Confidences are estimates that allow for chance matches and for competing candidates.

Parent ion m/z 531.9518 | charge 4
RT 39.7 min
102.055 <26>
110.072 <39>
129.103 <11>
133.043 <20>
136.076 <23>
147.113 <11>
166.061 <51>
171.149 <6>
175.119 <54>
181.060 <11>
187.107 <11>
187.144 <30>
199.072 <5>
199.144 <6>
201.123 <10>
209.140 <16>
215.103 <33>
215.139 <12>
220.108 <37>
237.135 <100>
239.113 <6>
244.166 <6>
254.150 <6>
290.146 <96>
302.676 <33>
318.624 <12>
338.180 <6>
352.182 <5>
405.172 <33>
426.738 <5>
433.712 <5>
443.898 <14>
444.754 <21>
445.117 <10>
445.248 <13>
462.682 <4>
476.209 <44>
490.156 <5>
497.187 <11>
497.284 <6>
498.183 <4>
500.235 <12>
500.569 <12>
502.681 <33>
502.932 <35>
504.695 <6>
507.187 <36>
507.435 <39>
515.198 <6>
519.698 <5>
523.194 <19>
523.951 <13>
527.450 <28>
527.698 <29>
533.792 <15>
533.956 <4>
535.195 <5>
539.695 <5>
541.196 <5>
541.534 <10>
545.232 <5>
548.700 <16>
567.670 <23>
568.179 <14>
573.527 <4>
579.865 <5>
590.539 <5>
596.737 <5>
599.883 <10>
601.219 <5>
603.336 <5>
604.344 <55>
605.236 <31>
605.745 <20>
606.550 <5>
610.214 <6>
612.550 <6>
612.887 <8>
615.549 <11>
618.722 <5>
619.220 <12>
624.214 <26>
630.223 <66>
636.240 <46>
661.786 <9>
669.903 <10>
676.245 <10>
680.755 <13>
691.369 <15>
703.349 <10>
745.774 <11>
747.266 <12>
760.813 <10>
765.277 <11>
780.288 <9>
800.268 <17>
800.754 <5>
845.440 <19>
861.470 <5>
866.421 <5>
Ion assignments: {"102.06": "imm(E)", "110.07": "imm(H)", "133.04": "imm(C(cam))", "175.12": "y1", "209.14": "a2", "237.14": "b2", "290.15": "y2", "318.62": "y5(2+)", "338.18": "b3", "405.17": "y3", "462.68": "b7(2+)", "476.21": "y4", "497.19": "b12(3+)", "507.19": "y16(4+)", "507.44": "y16(4+)+i", "527.45": "precursor-18(4+)", "527.70": "precursor-17(4+)", "567.67": "b9(2+)", "601.22": "y10(2+)", "612.55": "b15(3+)", "612.89": "b15(3+)+i", "619.22": "y5-17", "624.21": "b10(2+)", "630.22": "y15(3+)", "636.24": "y5", "680.76": "b11(2+)", "747.27": "y6-18", "765.28": "y6"}
Likeliest peptide: VHTEC[+57.0215]C[+57.0215]HGDLLEC[+57.0215]ADDR, carrying a calcium ion in place of two protons (+37.947 Da) at an undetermined site
ID confidence: highly likely
Protein's organism: Homo sapiens; Measured neutral mass: 2123.778 Da

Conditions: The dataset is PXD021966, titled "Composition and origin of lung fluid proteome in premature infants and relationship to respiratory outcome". Organism(s): Homo sapiens. The sample: material: tracheal aspirate; clinical group: intubated premature infant with lung injury. The protease here was trypsin. MS2 spectra: HCD, acquired on Q Exactive.